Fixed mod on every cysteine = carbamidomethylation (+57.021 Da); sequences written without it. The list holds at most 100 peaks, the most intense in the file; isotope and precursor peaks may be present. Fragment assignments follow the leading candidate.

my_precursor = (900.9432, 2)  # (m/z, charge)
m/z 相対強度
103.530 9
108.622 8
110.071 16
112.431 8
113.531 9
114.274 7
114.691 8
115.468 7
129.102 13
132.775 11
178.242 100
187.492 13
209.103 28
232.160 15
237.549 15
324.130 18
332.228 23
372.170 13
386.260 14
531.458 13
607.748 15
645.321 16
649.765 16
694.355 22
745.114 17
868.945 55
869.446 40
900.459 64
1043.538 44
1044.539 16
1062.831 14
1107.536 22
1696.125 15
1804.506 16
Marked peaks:
332.23  y(3)
1107.54  y(10)
209.10  b(2)
324.13  b(3)
694.36  b(6)
129.10  y(1)-H2O
1043.54  y(10)-CH4SO
868.95  prec-CH4SO^2
110.07  H immonium
869.45  prec-CH4SO^2 13C
1044.54  y(10)-CH4SO 13C
Proposed peptide: HADKELPM(+15.99)ITDSDGKK
ID confidence: 90%
Calculated monoisotopic mass: 1799.8724 Da | Cleavages seen: 4 of 15 | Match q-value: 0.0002 | Residues whose order the peaks leave open: H1-A2, K4-L6, P7-D13, G14-K16

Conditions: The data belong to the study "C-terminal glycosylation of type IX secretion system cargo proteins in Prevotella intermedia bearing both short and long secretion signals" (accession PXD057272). The sample was sourced from Prevotella intermedia ATCC 25611 = DSM 20706. Sample conditions: strain: ATCC 25611; medium: brain-heart infusion and tryptic soy broth with hemin, vitamin K and cysteine; time: 24 h growth. Enzyme used for proteolysis: trypsin. Instrument used: Orbitrap Fusion Lumos.